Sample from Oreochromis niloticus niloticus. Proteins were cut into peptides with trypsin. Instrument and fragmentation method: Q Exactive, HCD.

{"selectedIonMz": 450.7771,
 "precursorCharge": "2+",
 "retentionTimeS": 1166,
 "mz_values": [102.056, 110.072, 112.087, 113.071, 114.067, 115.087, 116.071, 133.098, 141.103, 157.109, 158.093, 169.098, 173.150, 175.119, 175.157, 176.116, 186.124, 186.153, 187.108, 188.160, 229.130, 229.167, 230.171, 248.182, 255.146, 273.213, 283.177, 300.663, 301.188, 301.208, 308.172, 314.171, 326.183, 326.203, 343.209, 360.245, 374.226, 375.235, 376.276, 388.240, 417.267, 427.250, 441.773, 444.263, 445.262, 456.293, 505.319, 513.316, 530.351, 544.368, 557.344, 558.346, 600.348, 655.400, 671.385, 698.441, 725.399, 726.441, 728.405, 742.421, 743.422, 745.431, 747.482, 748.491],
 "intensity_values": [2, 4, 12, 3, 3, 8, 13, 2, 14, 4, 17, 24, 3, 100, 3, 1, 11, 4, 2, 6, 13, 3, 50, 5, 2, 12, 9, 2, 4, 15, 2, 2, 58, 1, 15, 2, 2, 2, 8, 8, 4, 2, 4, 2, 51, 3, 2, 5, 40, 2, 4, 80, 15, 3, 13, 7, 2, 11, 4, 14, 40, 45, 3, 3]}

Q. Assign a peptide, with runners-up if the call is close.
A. [+229.1629]-ASGIPAR
Confidence: 0.99

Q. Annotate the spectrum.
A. 175.119 y1, 558.346 b4, 326.183 y3-NH3, 445.262 b3, 230.171 tag ion, 530.351 a4, 169.098 PA internal, 158.093 y1-NH3, 301.208 b1, 343.209 y3, 600.348 y6, 141.103 PA-CO internal, 229.130 y2-NH3, 112.087 imm. R-NH3, 273.213 a1, 726.441 b6, 388.240 b2, 698.441 a6, 513.316 y5, 417.267 a3, 441.773 p-H2O++, 157.109 y1-H2O, 655.400 b5, 456.293 y4, 360.245 a2, 427.250 b3-H2O